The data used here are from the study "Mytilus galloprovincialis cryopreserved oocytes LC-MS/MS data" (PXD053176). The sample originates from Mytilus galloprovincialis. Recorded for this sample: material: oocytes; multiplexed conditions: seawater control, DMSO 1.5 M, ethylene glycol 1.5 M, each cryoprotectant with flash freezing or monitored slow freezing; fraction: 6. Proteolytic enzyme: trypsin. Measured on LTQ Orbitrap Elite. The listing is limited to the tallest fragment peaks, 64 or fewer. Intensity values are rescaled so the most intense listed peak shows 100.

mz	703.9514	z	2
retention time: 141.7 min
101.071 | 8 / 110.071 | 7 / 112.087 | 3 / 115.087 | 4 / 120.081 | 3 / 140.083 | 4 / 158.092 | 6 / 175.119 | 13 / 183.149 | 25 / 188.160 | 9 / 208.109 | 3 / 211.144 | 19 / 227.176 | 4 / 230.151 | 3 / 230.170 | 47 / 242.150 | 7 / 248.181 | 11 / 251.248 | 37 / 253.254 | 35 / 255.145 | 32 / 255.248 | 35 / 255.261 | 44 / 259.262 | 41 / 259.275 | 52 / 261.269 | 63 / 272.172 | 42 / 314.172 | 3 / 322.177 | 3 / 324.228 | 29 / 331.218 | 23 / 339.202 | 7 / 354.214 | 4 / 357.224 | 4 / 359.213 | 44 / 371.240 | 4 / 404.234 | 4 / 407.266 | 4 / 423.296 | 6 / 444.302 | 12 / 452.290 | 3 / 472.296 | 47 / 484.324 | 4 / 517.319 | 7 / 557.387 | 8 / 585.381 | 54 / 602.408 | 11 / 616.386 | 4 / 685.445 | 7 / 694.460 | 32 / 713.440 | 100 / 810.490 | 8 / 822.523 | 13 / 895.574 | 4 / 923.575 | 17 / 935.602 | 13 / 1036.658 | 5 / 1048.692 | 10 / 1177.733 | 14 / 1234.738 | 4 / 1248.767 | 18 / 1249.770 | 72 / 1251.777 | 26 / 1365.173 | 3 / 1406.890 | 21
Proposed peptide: (tmt)-ELLQPILVPR - very high
Modifications: a TMT 6/10/11-plex tag on the N-terminus
Theoretical neutral mass: 1405.8860 Da
Error: +1.6 ppm
Share of listed intensity explained: 56%
Bond coverage: 9 of 9
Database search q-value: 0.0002
Taxon: Mytilus galloprovincialis
Marked peaks:
101.071 | 8 (imm Q) / 110.071 | 7 (?) / 112.087 | 3 (imm R-NH3) / 115.087 | 4 (?) / 120.081 | 3 (?) / 140.083 | 4 (?) / 158.092 | 6 (y1-NH3) / 175.119 | 13 (y1) / 183.149 | 25 (int. PI-CO) / 188.160 | 9 (?) / 208.109 | 3 (?) / 211.144 | 19 (int. PI) / 227.176 | 4 (int. LL) / 230.151 | 3 (?) / 230.170 | 47 (intact tag) / 242.150 | 7 (int. LQ) / 248.181 | 11 (?) / 251.248 | 37 (?) / 253.254 | 35 (?) / 255.145 | 32 (y2-NH3) / 255.248 | 35 (?) / 255.261 | 44 (?) / 259.262 | 41 (?) / 259.275 | 52 (?) / 261.269 | 63 (?) / 272.172 | 42 (y2) / 314.172 | 3 (?) / 322.177 | 3 (?) / 324.228 | 29 (int. PIL) / 331.218 | 23 (a1) / 339.202 | 7 (int. LQP) / 354.214 | 4 (y3-NH3) / 357.224 | 4 (?) / 359.213 | 44 (b1) / 371.240 | 4 (y3) / 404.234 | 4 (?) / 407.266 | 4 (?) / 423.296 | 6 (int. PILV) / 444.302 | 12 (a2) / 452.290 | 3 (int. LLQP) / 472.296 | 47 (b2) / 484.324 | 4 (y4) / 517.319 | 7 (?) / 557.387 | 8 (a3) / 585.381 | 54 (b3) / 602.408 | 11 (?) / 616.386 | 4 (?) / 685.445 | 7 (a4) / 694.460 | 32 (y6) / 713.440 | 100 (b4) / 810.490 | 8 (b5) / 822.523 | 13 (y7) / 895.574 | 4 (?) / 923.575 | 17 (b6) / 935.602 | 13 (y8) / 1036.658 | 5 (b7) / 1048.692 | 10 (y9) / 1177.733 | 14 (?) / 1234.738 | 4 (?) / 1248.767 | 18 (?) / 1249.770 | 72 (?) / 1251.777 | 26 (?) / 1365.173 | 3 (?) / 1406.890 | 21 (parent)